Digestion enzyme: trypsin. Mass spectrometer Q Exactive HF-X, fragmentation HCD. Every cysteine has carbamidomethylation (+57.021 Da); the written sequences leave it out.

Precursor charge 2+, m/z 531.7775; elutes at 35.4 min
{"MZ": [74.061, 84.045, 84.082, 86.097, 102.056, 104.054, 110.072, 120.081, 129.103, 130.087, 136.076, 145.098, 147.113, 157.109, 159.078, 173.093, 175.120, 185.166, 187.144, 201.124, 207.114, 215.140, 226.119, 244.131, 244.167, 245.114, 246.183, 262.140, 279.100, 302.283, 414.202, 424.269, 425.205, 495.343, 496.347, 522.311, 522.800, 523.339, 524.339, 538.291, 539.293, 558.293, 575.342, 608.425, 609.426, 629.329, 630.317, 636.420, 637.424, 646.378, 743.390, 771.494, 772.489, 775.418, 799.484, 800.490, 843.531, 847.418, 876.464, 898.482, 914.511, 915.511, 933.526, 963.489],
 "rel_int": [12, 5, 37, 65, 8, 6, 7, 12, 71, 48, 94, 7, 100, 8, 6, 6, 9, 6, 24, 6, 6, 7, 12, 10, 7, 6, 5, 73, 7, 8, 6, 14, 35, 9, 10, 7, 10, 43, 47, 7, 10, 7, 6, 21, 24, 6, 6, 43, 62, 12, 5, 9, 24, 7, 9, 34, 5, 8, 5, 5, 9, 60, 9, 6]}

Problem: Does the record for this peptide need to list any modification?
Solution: No.

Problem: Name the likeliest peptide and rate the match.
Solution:
  VGYLEQEPK (confident, 98%)

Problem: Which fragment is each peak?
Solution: 84.045 -> imm E-H2O, 84.082 -> imm K-NH3, 86.097 -> imm L/I, 102.056 -> imm E, 129.103 -> a2, 130.087 -> y1-NH3, 136.076 -> imm Y, 147.113 -> y1, 244.167 -> y2, 630.317 -> y5, 743.390 -> y6, 963.489 -> y8
Likely co-fragmented peptide: RGPLVIYDK/2 at m/z 530.81, with 262.140 -> y2, 424.269 -> b4, 425.205 -> y3, 523.339 -> b5, 538.291 -> y4, 636.420 -> b6, 799.484 -> b7, 914.511 -> b8